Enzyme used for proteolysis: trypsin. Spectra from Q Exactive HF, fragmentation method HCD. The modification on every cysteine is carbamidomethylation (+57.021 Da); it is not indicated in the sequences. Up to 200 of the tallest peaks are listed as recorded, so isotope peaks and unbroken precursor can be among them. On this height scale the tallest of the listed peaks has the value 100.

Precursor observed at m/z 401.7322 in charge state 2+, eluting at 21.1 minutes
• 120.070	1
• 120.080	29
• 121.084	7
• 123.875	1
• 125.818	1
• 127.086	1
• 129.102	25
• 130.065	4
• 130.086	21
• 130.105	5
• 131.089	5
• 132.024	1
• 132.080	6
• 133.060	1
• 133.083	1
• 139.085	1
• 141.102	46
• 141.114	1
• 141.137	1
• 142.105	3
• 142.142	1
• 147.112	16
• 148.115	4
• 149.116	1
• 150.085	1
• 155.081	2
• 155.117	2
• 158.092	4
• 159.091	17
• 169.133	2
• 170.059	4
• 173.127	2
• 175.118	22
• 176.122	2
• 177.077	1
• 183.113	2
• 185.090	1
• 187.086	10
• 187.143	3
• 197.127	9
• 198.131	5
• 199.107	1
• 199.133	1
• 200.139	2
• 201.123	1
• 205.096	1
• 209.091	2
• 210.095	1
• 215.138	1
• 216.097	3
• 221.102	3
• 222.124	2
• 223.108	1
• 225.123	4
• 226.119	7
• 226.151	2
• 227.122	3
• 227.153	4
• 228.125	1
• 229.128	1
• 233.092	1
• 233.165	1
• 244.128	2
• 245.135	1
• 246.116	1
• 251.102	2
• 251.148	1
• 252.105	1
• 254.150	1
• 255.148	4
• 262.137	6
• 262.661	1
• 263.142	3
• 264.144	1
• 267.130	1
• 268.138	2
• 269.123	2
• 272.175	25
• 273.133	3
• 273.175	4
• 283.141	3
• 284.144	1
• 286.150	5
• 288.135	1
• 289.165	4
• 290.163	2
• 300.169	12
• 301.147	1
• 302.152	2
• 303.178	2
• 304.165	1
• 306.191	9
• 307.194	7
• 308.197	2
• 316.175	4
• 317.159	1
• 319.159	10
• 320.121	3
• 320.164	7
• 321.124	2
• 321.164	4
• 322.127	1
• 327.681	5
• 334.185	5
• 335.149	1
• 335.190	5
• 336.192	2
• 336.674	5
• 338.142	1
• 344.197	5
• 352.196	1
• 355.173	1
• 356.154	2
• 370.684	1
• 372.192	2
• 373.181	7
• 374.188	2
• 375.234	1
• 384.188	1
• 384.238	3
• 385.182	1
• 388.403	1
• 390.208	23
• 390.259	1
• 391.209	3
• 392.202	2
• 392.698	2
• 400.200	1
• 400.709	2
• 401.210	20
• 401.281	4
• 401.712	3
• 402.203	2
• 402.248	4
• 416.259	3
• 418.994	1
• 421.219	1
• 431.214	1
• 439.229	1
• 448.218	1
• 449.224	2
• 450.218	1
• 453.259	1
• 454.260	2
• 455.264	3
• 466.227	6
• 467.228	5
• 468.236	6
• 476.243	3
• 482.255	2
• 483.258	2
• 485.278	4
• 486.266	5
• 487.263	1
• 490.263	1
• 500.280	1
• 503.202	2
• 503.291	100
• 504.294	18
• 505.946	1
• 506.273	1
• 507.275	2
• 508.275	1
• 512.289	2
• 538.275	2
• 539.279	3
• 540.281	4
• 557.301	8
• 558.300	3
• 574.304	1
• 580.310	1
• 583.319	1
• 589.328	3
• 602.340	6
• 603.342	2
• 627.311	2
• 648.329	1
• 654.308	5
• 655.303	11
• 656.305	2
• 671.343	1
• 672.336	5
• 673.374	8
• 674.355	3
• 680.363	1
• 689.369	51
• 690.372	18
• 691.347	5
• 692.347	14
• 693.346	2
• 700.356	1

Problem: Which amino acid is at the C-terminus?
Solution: The residue is arginine (R).

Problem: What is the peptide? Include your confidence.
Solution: LWLSGAR 99%

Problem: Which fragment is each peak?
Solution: y1-NH3 = 158.092, W immonium = 159.091, LS-CO internal = 173.127, y1 = 175.118, y1 13C = 176.122, LS-H2O internal = 183.113, LS internal = 201.123, SGA internal = 216.097, y2-NH3 = 229.128, a2 = 272.175, y3-NH3 = 286.150, b2 = 300.169, y3 = 303.178, y6-NH3²⁺ = 336.674, y4-H2O = 372.192, y4-NH3 = 373.181, y4-NH3 13C = 374.188, y4 = 390.208, y4 13C = 391.209, y5-H2O = 485.278, y5-NH3 = 486.266, b4 = 500.280, y5 = 503.291, y5 13C = 504.294, b5 = 557.301, b5 13C = 558.300, y6-NH3 = 672.336, y6 = 689.369, y6 13C = 690.372

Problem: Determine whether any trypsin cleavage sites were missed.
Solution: No.